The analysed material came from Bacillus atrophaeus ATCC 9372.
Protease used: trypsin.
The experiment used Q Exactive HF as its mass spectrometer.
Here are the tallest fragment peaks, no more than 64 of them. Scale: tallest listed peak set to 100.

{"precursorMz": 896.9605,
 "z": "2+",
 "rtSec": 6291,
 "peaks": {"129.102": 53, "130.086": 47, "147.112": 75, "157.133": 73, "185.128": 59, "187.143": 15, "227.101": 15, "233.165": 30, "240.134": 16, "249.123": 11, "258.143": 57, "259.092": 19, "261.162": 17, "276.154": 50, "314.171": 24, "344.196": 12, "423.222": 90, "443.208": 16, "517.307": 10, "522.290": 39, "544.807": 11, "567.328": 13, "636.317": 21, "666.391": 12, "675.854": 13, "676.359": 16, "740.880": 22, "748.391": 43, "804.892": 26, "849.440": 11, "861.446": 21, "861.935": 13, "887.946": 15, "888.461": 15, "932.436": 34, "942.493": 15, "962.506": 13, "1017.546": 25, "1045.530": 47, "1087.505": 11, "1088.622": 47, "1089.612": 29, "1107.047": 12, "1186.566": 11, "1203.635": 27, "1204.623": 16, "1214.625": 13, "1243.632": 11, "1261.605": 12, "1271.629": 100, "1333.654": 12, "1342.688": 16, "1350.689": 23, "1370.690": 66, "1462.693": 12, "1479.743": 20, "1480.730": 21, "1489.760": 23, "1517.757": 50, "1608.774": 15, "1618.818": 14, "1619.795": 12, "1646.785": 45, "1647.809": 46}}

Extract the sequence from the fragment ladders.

Precursor (2+) at m/z 896.9605: neutral mass 1791.906 Da.

y series from the C-terminal end, starting value H2O + H+ (19.018):
y1 147.112: +128.094 = K
y2 276.154: +129.042 = E
y3 423.222: +147.068 = F
y4 522.290: +99.068 = V
y6 748.391: +226.101 = a gap that fits E + P (order open)
y? 1088.622: +340.231 = a stretch of undetermined residues
y? 1203.635: +115.013 = D
y? 1350.689: +147.054 = F
y? 1479.743: +129.054 = E
y? 1608.774: +129.031 = E
From the end of the y ladder to the whole peptide (MH+): 184.14 = a gap that fits A + L/I (order open)

Starting from a proton (1.007), the b series reads from the N-terminus:
b2 185.128: +184.121 = a gap that fits A + L/I (order open)
b3 314.171: +129.043 = E
b4 443.208: +129.037 = E
b? 932.436: +489.228 = a stretch of undetermined residues
b? 1045.530: +113.094 = L/I
b? 1271.629: +226.099 = a gap that fits E + P (order open)
b? 1370.690: +99.061 = V
b? 1517.757: +147.067 = F
b? 1646.785: +129.028 = E
Spacing between the final b ion and MH+ minus water: 128.12 = K

Between the cleavages of b 932.436 and y 1088.622, by the precursor mass: 227.14 = a gap that fits A + R, or L/I + N, or Q + V (order open)

Reading, N- to C-terminus: [184.121]EEFD[227.14]L[226.099]VFEK (unresolved stretches are given as masses). Each L may be isoleucine.

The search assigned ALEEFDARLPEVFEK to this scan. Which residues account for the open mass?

AL accounts for the 184.121 gap (calc. 184.121).
AR accounts for the 227.14 gap (calc. 227.138).
PE accounts for the 226.099 gap (calc. 226.095).
Calculated mass 1791.904 Da; observed 1791.906 Da.

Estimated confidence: 0.99
Annotated peaks: 1271.629 = b11+, 423.222 = y3+, 147.112 = y1+, 157.133 = a2+, 1370.690 = b12+, 185.128 = b2+, 258.143 = y2-H2O+, 129.102 = y1-H2O+, 276.154 = y2+, 1517.757 = b13+, 1088.622 = y9+, 1045.530 = b9+, 130.086 = y1-NH3+, 1646.785 = b14+, 748.391 = y6+, 522.290 = y4+, 932.436 = b8+, 1203.635 = y10+, 804.892 = y13++, 314.171 = b3+, 1350.689 = y11+, 1489.760 = a13+, 861.446 = y14++, 636.317 = b11++, 1479.743 = y12+, 259.092 = EE internal, 443.208 = b4+, 1342.688 = a12+, 676.359 = y11++ isotope, 227.101 = PE internal, 1608.774 = y13+, 887.946 = precursor-H2O++, 675.854 = y11++, 1333.654 = y11-NH3+, 1462.693 = y12-NH3+, 544.807 = y9++, 1243.632 = a11+